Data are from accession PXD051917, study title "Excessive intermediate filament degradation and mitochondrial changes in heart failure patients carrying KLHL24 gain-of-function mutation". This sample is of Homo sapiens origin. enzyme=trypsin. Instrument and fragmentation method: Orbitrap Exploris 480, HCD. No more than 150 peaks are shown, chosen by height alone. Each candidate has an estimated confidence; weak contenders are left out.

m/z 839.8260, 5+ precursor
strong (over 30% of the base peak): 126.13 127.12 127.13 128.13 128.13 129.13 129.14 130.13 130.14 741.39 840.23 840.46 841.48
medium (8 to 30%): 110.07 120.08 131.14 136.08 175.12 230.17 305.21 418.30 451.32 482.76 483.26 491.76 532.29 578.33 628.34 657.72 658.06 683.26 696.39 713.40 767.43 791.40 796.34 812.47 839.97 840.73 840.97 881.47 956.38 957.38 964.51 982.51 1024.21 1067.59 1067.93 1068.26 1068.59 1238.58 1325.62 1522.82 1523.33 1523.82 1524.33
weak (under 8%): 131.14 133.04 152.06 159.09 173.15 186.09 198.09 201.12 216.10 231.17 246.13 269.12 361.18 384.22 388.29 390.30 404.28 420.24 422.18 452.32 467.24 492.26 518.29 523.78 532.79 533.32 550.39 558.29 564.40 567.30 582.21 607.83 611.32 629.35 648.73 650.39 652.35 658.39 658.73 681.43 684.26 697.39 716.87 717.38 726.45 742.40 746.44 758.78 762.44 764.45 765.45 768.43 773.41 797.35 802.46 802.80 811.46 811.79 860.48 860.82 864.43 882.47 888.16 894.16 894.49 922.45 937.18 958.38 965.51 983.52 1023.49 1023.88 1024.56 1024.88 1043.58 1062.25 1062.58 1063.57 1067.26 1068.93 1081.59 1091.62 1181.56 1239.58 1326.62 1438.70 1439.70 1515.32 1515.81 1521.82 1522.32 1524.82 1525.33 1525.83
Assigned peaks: 120.08 imm F, 126.13 reporter ion, 127.12 reporter ion, 127.13 reporter ion, 128.13 reporter ion, 128.13 reporter ion, 129.13 reporter ion, 129.14 reporter ion, 130.13 reporter ion, 130.14 reporter ion, 131.14 reporter ion, 131.14 reporter ion, 133.04 imm C(cam), 175.12 y1, 305.21 whole tag, 404.28 b1, 422.18 y3, 582.21 y4, 657.72 b9³⁺, 658.06 b9³⁺+i, 658.39 b9³⁺+2i, 658.73 b9³⁺+3i, 683.26 y5, 684.26 y5+i, 796.34 y6, 797.35 y6+i, 864.43 b5, 956.38 y7, 957.38 y7+i, 958.38 y7+2i, 1023.88 b18³⁺, 1024.21 b18³⁺+i
ID: (tmtpro)-VDTEDIEK(tmtpro)K(tmtpro)PESFFTQFDAVC(cam)LTC(cam)C(cam)SR (confidence 0.90)
Mods: a TMTpro tag on the N-terminus, a TMTpro tag on K8, a TMTpro tag on K9, carbamidomethylation on C21, carbamidomethylation on C24 and carbamidomethylation on C25
Molecular formula: C164[13C]21H291N39[15N]6O58S3
Mass error: +1.0 ppm
Share of listed intensity explained: 49%
Precursor neutral mass: 4194.094 Da
Residues the ladder does not order: D2-D5, I6-K9, P10-D18, A19-V20, C25-S26